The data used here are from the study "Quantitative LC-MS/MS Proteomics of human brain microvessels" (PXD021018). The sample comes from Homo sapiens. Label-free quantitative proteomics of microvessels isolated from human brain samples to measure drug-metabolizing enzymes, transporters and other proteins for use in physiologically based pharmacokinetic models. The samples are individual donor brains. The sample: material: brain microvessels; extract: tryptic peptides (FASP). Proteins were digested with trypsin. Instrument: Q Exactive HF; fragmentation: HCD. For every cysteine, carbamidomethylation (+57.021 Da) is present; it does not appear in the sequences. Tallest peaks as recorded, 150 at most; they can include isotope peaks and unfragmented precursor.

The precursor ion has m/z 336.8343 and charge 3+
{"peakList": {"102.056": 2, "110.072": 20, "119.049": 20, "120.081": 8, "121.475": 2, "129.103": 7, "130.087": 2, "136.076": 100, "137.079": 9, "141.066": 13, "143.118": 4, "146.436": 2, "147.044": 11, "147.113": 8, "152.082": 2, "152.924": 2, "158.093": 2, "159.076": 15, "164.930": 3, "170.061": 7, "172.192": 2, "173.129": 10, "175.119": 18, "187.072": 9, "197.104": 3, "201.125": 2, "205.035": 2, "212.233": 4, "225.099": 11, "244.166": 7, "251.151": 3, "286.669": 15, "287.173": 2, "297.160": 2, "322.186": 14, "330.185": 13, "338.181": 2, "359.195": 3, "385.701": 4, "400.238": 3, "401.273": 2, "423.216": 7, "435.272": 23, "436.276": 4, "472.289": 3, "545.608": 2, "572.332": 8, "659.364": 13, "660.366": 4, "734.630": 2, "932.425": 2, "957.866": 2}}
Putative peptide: YGESHLFR 0.99
Elemental formula: C46H65N13O13
Theoretical neutral mass: 1007.4825 Da
Share of listed intensity explained: 71%
Bond coverage: 6 of 7
Source protein: Collagen alpha-1(VI) chain (COL6A1, P12109)
Observed mass: 1007.481 Da
Cleavage: one end was not made by the enzyme
Ions assigned:
- 175.119: y1
- 322.186: y2
- 435.272: y3
- 572.332: y4
- 286.669: y4++
- 659.364: y5
- 330.185: y5++
- 423.216: y7++
- 158.093: y1-NH3
- 385.701: y6-H2O++
- 159.076: int. GE-CO
- 187.072: int. GE
- 197.104: int. SH-CO
- 225.099: int. SH
- 251.151: int. HL
- 338.181: int. SHL
- 102.056: imm(E)
- 110.072: imm(H)
- 120.081: imm(F)
- 136.076: imm(Y)
- 137.079: imm(Y) isotope
- 287.173: y4++ isotope
- 436.276: y3 isotope
- 660.366: y5 isotope